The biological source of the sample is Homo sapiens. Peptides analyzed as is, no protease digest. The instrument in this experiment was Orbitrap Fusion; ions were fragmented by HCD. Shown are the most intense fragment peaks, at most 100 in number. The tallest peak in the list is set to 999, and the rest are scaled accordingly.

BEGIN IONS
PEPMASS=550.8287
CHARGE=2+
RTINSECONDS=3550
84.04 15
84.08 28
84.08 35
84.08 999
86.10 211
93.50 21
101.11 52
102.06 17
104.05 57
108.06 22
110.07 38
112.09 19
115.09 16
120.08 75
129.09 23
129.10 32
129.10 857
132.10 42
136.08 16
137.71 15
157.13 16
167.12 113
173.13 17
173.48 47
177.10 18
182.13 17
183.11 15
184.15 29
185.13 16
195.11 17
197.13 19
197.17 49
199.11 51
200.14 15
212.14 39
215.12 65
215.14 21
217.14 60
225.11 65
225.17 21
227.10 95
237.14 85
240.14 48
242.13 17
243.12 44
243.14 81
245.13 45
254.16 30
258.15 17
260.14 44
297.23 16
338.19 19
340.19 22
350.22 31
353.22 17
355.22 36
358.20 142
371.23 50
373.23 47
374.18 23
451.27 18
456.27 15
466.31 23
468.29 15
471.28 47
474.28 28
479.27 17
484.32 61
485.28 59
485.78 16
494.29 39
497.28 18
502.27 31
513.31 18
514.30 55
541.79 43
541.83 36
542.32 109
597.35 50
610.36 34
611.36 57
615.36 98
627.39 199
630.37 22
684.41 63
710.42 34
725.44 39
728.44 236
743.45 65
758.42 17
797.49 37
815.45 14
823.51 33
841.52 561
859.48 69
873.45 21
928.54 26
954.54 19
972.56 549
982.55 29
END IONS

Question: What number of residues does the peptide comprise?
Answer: 9 amino acid residues.

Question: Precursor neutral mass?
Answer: By the relation M = (m/z − 1.00728) × 2, M is 1099.643 Da.

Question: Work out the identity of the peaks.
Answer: 132.10 y1+ | 627.39 y5+ | 728.44 y6+ | 841.52 y7+ | 972.56 y8+ | 260.14 b2+ | 373.23 b3+ | 474.28 b4+ | 485.28 b8++ | 243.14 y2-H2O+ | 513.31 y4-NH3+ | 610.36 y5-NH3+ | 710.42 y6-H2O+ | 823.51 y7-H2O+ | 954.54 y8-H2O+ | 242.13 b2-H2O+ | 243.12 b2-NH3+ | 355.22 b3-H2O+ | 456.27 b4-H2O+ | 101.11 a1+ | 541.83 p-H2O++ | 542.32 p-NH3++ | 468.29 LTPR internal | 84.04 imm. E-H2O | 84.08 imm. K-NH3 | 86.10 imm. L/I | 102.06 imm. E | 104.05 imm. M | 112.09 imm. R-NH3

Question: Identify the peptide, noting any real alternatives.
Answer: {"KMLTPRIEL": "99%"}
Likely interfering peptide: KMLEKLPEL (2+, m/z 550.82): 358.20 y3+ | 471.28 y4+ | 502.27 b4+ | 630.37 b5+ | 743.45 b6+